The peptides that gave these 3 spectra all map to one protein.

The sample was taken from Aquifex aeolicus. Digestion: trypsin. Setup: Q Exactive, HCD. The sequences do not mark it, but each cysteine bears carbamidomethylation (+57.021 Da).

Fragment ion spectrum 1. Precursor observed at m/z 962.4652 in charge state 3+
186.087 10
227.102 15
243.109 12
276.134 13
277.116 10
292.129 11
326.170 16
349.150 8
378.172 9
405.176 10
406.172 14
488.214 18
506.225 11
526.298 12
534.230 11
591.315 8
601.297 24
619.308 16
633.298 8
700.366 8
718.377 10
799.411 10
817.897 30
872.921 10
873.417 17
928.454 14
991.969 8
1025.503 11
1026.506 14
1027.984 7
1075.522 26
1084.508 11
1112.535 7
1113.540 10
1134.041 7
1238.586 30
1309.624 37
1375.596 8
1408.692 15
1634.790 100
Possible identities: {"AGFETLVNAGYQPEVAYFECLHELK": 0.99}
Peaks accounted for:
- y4, 526.298
- y6, 799.411
- y7, 928.454
- y8, 1075.522
- y9, 1238.586
- y10, 1309.624
- y11, 1408.692
- y13, 1634.790
- y13++, 817.897
- y16++, 991.969
- y18++, 1084.508
- y19++, 1134.041
- b3, 276.134
- b4, 405.176
- b5, 506.225
- b6, 619.308
- b7, 718.377
- y14-H2O++, 872.921
- y14-NH3++, 873.417
- b5-H2O, 488.214
- b6-H2O, 601.297
- b7-H2O, 700.366
- a6, 591.315
- int NA, 186.087
- int PE, 227.102
- int NAG, 243.109
- int FE, 277.116
- int YQ, 292.129
- int PEV, 326.170
- int GYQ, 349.150
- int NAGY, 406.172

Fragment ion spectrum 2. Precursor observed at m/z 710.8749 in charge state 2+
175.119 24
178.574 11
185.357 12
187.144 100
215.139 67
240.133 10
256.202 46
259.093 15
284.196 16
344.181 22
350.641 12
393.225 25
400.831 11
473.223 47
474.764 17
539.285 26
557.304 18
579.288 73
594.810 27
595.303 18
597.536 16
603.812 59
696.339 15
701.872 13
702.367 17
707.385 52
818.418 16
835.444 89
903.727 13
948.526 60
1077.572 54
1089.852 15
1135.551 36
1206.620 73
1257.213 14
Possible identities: {"TLEEIQKGEFAR": 0.99}
Peaks accounted for:
- y1, 175.119
- y3, 393.225
- y5, 579.288
- y6, 707.385
- y7, 835.444
- y8, 948.526
- y8++, 474.764
- y9, 1077.572
- y9++, 539.285
- y10, 1206.620
- y10++, 603.812
- b2, 215.139
- b3, 344.181
- b4, 473.223
- y7-NH3, 818.418
- y10-H2O++, 594.810
- y10-NH3++, 595.303
- a2, 187.144
- precursor-H2O++, 701.872
- precursor-NH3++, 702.367
- int EE, 259.093

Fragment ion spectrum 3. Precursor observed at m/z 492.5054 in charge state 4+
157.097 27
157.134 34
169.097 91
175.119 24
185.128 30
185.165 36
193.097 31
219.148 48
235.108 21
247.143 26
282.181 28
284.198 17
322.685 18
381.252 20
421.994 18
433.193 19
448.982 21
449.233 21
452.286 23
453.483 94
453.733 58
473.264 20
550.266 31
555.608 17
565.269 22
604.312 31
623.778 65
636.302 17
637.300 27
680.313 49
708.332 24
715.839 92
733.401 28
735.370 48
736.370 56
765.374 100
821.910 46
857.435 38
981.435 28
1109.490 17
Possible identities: {"GVPALVAIHQDASGTCKDK": 0.99}
Peaks accounted for:
- y4, 550.266
- y6, 708.332
- y9, 981.435
- y10, 1109.490
- y11++, 623.778
- y12++, 680.313
- y13++, 715.839
- y14++, 765.374
- y15++, 821.910
- y16++, 857.435
- y17+++, 604.312
- y17++++, 453.483
- b2, 157.097
- int PAL, 282.181
- int ALV, 284.198
- int VPAL, 381.252
- int PALVA, 452.286
- y17++++ isotope, 453.733

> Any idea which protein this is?
Ketol-acid reductoisomerase (NADP(+)) (ilvC, O67289).

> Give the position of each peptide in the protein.
GVPALVAIHQDASGTCKDK (146-164), AGFETLVNAGYQPEVAYFECLHELK (209-233), TLEEIQKGEFAR (277-288).

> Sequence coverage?
The peptides include 56 of the 333 residues of the protein (17%).